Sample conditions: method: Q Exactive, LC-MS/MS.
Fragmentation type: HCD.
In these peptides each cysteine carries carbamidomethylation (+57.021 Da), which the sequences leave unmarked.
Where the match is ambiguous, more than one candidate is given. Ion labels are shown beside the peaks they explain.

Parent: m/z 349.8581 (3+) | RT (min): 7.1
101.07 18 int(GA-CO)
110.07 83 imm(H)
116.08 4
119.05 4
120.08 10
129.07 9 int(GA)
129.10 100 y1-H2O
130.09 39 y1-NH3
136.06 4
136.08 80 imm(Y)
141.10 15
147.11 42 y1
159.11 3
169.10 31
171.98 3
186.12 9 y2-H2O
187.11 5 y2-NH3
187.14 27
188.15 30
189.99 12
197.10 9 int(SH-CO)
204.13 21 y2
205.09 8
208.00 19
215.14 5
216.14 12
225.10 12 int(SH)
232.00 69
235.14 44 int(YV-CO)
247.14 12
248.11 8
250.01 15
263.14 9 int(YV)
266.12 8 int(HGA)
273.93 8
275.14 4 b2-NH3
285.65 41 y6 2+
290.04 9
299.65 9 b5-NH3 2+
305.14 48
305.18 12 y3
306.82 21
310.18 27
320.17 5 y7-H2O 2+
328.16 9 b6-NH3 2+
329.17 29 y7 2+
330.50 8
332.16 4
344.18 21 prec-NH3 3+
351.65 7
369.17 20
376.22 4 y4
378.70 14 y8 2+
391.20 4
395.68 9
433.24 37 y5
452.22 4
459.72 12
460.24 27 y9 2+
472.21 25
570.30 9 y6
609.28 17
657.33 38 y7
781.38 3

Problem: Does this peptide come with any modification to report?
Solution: No, none to report.

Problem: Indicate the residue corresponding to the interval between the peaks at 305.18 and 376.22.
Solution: Taking the difference yields 71.04, in agreement with alanine (A), residue mass 71.04.

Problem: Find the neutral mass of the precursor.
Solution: 1046.552 Da, i.e. (m/z − 1.00728) × 3.

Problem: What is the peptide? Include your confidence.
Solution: KYVSHGATGK
Match confidence: 0.99